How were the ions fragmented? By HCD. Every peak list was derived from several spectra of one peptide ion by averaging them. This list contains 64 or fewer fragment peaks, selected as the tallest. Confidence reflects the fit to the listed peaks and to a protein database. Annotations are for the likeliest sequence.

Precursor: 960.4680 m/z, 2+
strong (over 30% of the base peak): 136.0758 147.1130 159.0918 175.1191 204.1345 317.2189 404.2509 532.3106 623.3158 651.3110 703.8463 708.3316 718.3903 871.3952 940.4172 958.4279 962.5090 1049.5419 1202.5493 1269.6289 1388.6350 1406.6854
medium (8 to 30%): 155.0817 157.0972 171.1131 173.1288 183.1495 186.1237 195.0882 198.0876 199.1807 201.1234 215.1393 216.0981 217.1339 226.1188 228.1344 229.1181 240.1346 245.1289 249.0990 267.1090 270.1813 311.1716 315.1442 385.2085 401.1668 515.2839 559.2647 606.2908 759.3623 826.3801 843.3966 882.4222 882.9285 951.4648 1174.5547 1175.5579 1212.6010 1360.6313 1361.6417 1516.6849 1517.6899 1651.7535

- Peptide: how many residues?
  Length: 17 residues.

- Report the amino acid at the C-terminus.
  The residue is lysine (K).

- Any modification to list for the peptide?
  Nope.

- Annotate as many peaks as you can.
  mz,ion
147.11,y1
204.13,y2
317.22,y3
404.25,y4
532.31,y5
718.39,y6
962.51,y8
1049.54,y9
1212.60,y10
1269.63,y11
1406.69,y12
703.85,y12 2+
882.42,y15 2+
157.10,b2
270.18,b3
385.21,b4
651.31,b6
708.33,b7
871.40,b8
958.43,b9
1202.55,b11
1388.64,b12
1516.68,b13
186.12,y2-H2O
515.28,y5-NH3
759.36,y13-H2O 2+
940.42,b9-H2O
623.32,a6
843.40,a8
1174.55,a11
1360.63,a12
951.46,precursor-H2O 2+
171.11,int LG
173.13,int SL-CO
195.09,int HG
198.09,int QS-H2O
201.12,int SL
216.10,int QS
217.13,int PF-CO
229.12,int ID
245.13,int PF
249.10,int EH-H2O
267.11,int EH
315.14,int WQ
559.26,int PFWQ
136.08,imm Y
159.09,imm W
882.93,y15 2+ isotope
1175.56,a11 isotope
1361.64,a12 isotope
1517.69,b13 isotope

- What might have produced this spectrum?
  GVIDEHGYSPFWQSLGK
Posterior probability: 99%